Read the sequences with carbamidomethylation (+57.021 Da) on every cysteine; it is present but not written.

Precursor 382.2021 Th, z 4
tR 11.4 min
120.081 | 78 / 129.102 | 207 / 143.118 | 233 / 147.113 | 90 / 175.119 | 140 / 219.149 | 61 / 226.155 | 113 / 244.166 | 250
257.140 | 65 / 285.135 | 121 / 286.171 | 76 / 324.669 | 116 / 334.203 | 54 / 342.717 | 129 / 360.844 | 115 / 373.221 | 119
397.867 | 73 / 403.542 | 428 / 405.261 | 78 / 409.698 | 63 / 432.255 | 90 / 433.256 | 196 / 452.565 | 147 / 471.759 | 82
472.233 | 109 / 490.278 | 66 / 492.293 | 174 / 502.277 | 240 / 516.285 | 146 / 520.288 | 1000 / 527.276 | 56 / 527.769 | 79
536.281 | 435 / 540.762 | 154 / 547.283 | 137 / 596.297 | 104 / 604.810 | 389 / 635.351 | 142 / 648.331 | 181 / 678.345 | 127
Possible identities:
1. AVFHEEEQRRPK (99%)
Modified residues: none; Precursor error: -0.3 ppm; Bond coverage: 7 of 11; Source protein: AP-3 complex subunit delta-1 (AP3D1, O14617); Residues: 643-654; Protein's organism: Homo sapiens; Order taken from the database: A1-V2, Q8-R10
Ions assigned:
120.081 | 78 <immonium F> / 129.102 | 207 <y1-H2O> / 143.118 | 233 <a2> / 147.113 | 90 <y1> / 175.119 | 140 <n/a> / 219.149 | 61 <n/a> / 226.155 | 113 <y2-H2O> / 244.166 | 250 <y2>
257.140 | 65 <int FH-CO> / 285.135 | 121 <int FH> / 286.171 | 76 <n/a> / 324.669 | 116 <n/a> / 334.203 | 54 <y5-NH3++> / 342.717 | 129 <y5++> / 360.844 | 115 <n/a> / 373.221 | 119 <n/a>
397.867 | 73 <n/a> / 403.542 | 428 <y9+++> / 405.261 | 78 <n/a> / 409.698 | 63 <n/a> / 432.255 | 90 <n/a> / 433.256 | 196 <n/a> / 452.565 | 147 <y10+++> / 471.759 | 82 <y7++>
472.233 | 109 <n/a> / 490.278 | 66 <n/a> / 492.293 | 174 <n/a> / 502.277 | 240 <n/a> / 516.285 | 146 <n/a> / 520.288 | 1000 <n/a> / 527.276 | 56 <y8-H2O++> / 527.769 | 79 <y8-NH3++>
536.281 | 435 <y8++> / 540.762 | 154 <n/a> / 547.283 | 137 <n/a> / 596.297 | 104 <y9-NH3++> / 604.810 | 389 <y9++> / 635.351 | 142 <n/a> / 648.331 | 181 <n/a> / 678.345 | 127 <y10++>

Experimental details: Sample species: Homo sapiens. Experimental condition: clinical group: histologically normal; time: fetal; material: ovary; extract: basic reversed-phase peptide fractionation; method: basic reversed-phase fractionation, LTQ Orbitrap Elite; fraction: 21. Digestion: trypsin. Fragmentation was carried out by HCD.